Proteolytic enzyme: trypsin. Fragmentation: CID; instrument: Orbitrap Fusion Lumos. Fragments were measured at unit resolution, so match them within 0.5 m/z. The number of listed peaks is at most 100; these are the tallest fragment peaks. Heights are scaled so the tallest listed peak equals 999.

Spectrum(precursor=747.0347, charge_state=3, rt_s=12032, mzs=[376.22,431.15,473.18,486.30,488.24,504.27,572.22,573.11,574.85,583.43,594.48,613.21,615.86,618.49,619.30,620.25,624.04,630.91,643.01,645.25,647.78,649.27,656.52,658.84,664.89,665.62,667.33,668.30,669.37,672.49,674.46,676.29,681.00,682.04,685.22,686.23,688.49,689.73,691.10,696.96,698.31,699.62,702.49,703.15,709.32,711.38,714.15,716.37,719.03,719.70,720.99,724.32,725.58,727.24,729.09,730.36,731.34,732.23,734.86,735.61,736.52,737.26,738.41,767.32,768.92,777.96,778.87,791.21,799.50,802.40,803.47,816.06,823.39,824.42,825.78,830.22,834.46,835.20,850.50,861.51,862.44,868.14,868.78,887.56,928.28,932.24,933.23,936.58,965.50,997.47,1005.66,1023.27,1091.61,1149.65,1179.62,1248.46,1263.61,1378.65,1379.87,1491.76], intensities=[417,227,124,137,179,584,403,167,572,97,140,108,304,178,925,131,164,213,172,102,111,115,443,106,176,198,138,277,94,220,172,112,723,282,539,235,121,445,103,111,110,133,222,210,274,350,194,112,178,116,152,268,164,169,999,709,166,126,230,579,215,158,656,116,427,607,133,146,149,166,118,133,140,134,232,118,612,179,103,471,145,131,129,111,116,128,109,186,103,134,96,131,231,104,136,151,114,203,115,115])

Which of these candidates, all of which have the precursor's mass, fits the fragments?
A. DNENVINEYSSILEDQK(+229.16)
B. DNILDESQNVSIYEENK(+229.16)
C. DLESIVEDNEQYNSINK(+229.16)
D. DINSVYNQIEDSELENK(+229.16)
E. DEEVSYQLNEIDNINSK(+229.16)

Selected: A, DNENVINEYSSILEDQK(+229.16). Count the b and y ions that match: 20 for A, 6 for B, 5 for C, 7 for D and 3 for E.

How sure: 99%
Labelled peaks:
  376.22 y1
  473.18 b4
  486.30 y2-H2O
  504.27 y2
  572.22 b5
  573.11 b5 iso1
  574.85 y8++
  619.30 y3
  620.25 y3 iso1
  656.52 y9++
  681.00 b12-H2O++
  685.22 b6
  686.23 b6 iso1
  689.73 b12++
  720.99 y10++
  730.36 y4-H2O
  777.96 y11++
  834.46 y12++
  861.51 y5
  862.44 y5 iso1
  928.28 b8
  1005.66 y15++
  1378.65 b12